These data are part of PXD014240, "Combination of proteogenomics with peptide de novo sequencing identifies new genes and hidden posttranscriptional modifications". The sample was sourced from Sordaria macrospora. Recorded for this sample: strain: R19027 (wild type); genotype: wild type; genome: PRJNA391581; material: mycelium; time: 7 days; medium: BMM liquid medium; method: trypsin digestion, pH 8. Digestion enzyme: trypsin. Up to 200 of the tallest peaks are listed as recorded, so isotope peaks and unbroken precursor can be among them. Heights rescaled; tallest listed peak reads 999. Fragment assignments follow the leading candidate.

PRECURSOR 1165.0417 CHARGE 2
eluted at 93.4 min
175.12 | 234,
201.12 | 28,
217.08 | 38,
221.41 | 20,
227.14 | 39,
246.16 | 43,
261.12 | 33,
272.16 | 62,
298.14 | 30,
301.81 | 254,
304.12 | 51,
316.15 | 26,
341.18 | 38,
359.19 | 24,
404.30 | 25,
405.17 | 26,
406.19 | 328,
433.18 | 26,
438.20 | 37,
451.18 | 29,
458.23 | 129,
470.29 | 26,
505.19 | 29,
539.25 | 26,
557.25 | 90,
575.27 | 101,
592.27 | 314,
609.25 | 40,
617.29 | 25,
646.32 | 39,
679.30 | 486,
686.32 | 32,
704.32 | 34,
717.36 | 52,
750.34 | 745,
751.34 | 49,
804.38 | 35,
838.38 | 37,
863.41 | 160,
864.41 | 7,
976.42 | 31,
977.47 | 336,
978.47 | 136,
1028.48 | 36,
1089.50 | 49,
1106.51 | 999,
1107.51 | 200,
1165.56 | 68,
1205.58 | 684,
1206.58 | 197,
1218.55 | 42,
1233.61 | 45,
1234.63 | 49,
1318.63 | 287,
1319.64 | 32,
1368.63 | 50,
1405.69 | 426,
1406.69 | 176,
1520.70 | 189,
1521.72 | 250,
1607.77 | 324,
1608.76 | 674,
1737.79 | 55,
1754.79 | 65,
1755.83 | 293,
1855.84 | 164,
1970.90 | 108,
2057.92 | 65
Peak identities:
m/z 175.12: y1
m/z 201.12: LS internal
m/z 217.08: DT internal
m/z 246.16: y2
m/z 272.16: b3
m/z 298.14: LSD-H2O internal
m/z 304.12: SDT internal
m/z 316.15: LSD internal
m/z 341.18: b4-H2O
m/z 359.19: b4
m/z 406.19: y3
m/z 451.18: SDTF internal
m/z 505.19: ASWC(+57.02) internal
m/z 557.25: b6-H2O
m/z 575.27: b6
m/z 592.27: y4
m/z 679.30: y5
m/z 704.32: b7-H2O
m/z 750.34: y6
m/z 751.34: y6 13C
m/z 804.38: y14++
m/z 863.41: y7
m/z 864.41: y7 13C
m/z 977.47: y8
m/z 978.47: y8 13C
m/z 1089.50: y9-NH3
m/z 1106.51: y9
m/z 1107.51: y9 13C
m/z 1205.58: y10
m/z 1206.58: y10 13C
m/z 1318.63: y11
m/z 1319.64: y11 13C
m/z 1405.69: y12
m/z 1406.69: y12 13C
m/z 1520.70: y13
m/z 1607.77: y14
m/z 1737.79: b17
m/z 1754.79: y15
m/z 1855.84: y16
m/z 1970.90: y17
m/z 2057.92: y18
Peptide matches:
1. SALSDTFSDSLVENIASWC(+57.02)AR	confident
Elemental formula: C99H153N27O36S; Precursor error: -0.2 ppm; Intensity explained: 76%; Cleavages seen: 18 of 20; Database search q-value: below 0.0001; Source protein: beta-glucosidase (SMACR_03290, A0A8S9A298); Location: 557-577; Organism: Sordaria macrospora; Measured neutral mass: 2328.069 Da; Order taken from the database: S1-L3